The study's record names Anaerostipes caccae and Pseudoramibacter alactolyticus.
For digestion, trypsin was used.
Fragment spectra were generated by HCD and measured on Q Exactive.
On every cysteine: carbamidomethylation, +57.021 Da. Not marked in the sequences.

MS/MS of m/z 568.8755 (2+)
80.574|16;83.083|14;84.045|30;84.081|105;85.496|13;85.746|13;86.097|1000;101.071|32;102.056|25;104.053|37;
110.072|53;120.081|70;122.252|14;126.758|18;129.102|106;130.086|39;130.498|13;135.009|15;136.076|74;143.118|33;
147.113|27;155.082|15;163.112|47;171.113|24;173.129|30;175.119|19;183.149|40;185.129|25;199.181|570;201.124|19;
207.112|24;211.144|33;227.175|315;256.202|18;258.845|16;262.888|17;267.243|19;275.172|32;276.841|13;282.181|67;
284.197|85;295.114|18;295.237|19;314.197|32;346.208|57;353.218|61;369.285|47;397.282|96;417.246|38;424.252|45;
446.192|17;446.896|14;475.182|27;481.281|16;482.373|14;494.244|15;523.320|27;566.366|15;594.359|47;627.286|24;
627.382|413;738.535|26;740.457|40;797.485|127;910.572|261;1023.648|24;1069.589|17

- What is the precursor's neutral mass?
  The expression (m/z − 1.00728) × 2 evaluates to 1135.736 Da.

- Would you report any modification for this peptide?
  The answer is no.

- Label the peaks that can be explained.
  {"84.081": "K-NH3 immonium", "86.097": "L/I immonium", "129.102": "y1-H2O", "130.086": "y1-NH3", "143.118": "internal-LG-CO", "147.113": "y1", "171.113": "internal-LG", "183.149": "internal-IP-CO", "185.129": "internal-LA", "199.181": "a2", "211.144": "internal-IP", "227.175": "b2", "275.172": "y3", "282.181": "internal-PLA", "284.197": "internal-ILG", "314.197": "y7^2+", "346.208": "y4", "353.218": "internal-PLAA", "369.285": "a4", "397.282": "b4", "417.246": "y5", "424.252": "internal-PLAAA", "627.382": "y7", "797.485": "y9", "910.572": "y10", "1023.648": "y11"}

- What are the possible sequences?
  1. IILGIPLAAAGK	0.99

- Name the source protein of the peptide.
  DUF2148 domain-containing protein (ANACAC_00048, B0M921, Anaerostipes caccae), residues 159 to 170.

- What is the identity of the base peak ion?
  The ion L/I immonium gives the peak at m/z 86.097; it corresponds to the immonium ion of leucine or isoleucine.

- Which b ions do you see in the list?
  b2 and b4.

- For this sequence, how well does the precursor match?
  The error is +3.1 ppm relative to the theoretical m/z of 568.8737.